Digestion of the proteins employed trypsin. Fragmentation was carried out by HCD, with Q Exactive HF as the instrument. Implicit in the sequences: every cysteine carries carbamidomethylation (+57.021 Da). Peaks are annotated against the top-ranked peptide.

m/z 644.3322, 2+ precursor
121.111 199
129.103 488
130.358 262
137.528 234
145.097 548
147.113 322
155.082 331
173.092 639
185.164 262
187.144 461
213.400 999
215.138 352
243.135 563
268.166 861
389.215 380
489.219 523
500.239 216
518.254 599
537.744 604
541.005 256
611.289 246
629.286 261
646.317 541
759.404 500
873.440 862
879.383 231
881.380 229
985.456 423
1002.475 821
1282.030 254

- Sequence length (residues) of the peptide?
  11 residues in total.

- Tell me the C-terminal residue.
  Lysine, i.e. K.

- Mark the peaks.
  147.11 [y(1)], 389.22 [y(3)], 518.25 [y(4)], 646.32 [y(5)], 759.40 [y(6)], 873.44 [y(7)], 1002.48 [y(8)], 173.09 [b(2)], 129.10 [y(1)-18], 500.24 [y(4)-18], 629.29 [y(5)-17], 985.46 [y(8)-17], 155.08 [b(2)-18], 268.17 [b(3)-18], 145.10 [a(2)], 187.14 [internal TI-28], 215.14 [internal TI], 243.14 [internal IE]

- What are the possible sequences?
  ATIENLQENQK
Conf.: confident
Not ruled out: n/a

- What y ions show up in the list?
  y1, y3, y4, y5, y6, y7 and y8.

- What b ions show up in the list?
  b2.

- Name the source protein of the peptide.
  Pericentrin (PCNT, O95613), residues 1719 to 1729.